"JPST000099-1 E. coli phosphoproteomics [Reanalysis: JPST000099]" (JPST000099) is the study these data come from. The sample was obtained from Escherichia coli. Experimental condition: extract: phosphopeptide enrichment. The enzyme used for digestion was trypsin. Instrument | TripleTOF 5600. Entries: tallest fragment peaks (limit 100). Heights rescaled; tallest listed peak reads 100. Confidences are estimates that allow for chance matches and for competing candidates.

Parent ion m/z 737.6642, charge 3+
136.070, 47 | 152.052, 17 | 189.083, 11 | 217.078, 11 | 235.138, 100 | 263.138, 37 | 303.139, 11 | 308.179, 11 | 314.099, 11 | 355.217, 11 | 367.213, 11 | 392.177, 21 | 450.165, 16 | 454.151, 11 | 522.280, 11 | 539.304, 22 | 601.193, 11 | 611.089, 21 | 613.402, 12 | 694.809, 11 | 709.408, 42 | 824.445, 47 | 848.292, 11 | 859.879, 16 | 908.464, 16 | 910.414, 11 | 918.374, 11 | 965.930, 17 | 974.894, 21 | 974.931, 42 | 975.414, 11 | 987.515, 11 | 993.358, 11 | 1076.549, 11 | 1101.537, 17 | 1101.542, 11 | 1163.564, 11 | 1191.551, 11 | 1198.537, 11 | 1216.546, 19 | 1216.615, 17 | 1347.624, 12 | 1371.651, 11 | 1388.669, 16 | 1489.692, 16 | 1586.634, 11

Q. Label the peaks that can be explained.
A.
263.138 → b2
392.177 → b3
450.165 → int NYDG
522.280 → y4-NH3
539.304 → y4
694.809 → y12^2
709.408 → y6
824.445 → y7
859.879 → y15^2
910.414 → y16^2
965.930 → y17-H2O^2
974.931 → y17^2
987.515 → y8
1101.542 → y9
1198.537 → y10-H2O
1489.692 → y13

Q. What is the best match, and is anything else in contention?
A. YVETDNTGDDNYDGLHQVR [confident]

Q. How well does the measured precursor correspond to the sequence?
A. Theoretical m/z 737.6577; mass error +8.8 ppm.

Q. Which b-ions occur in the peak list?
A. b2 and b3.

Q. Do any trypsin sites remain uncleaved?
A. Missed cleavages: none.